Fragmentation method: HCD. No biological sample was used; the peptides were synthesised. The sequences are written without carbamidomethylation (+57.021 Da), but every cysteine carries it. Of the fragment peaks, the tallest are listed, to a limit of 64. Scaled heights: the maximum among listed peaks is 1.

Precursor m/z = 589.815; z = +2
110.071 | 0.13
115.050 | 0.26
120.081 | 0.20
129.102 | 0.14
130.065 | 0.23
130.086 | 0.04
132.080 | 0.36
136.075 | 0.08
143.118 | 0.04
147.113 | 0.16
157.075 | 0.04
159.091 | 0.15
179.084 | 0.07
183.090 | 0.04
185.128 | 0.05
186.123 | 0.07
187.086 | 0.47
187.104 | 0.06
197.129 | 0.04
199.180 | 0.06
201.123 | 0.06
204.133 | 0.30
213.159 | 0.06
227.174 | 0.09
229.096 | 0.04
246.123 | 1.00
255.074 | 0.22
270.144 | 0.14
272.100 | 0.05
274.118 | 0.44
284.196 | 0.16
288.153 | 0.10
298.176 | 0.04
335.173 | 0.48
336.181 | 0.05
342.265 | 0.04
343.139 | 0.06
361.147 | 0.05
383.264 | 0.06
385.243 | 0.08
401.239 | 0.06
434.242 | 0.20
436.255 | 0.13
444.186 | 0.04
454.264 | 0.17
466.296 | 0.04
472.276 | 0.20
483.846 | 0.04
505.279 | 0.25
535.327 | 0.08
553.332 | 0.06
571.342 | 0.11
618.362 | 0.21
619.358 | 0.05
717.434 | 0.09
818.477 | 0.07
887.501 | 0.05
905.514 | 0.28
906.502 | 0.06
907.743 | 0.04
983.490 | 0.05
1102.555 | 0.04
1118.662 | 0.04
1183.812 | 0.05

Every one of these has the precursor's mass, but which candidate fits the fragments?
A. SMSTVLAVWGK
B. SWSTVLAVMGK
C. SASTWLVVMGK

The answer is B. Compare the matched b and y ions: 2 for A, 11 for B and 4 for C.

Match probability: 0.99
Fragment annotation: 129.102 = y1-H2O | 130.086 = y1-NH3 | 147.113 = y1 | 159.091 = Imm-W | 185.128 = int(LA) | 186.123 = y2-H2O | 187.104 = y2-NH3 | 201.123 = int(TV) | 204.133 = y2 | 213.159 = int(VL) | 246.123 = a2 | 270.144 = int(STV-H2O) | 274.118 = b2 | 284.196 = int(VLA) | 288.153 = int(STV) | 335.173 = y3 | 343.139 = b3-H2O | 361.147 = b3 | 383.264 = int(VLAV) | 385.243 = int(TVLA) | 401.239 = int(STVL) | 434.242 = y4 | 444.186 = b4-H2O | 505.279 = y5 | 618.362 = y6 | 717.434 = y7 | 818.477 = y8 | 887.501 = y9-H2O | 905.514 = y9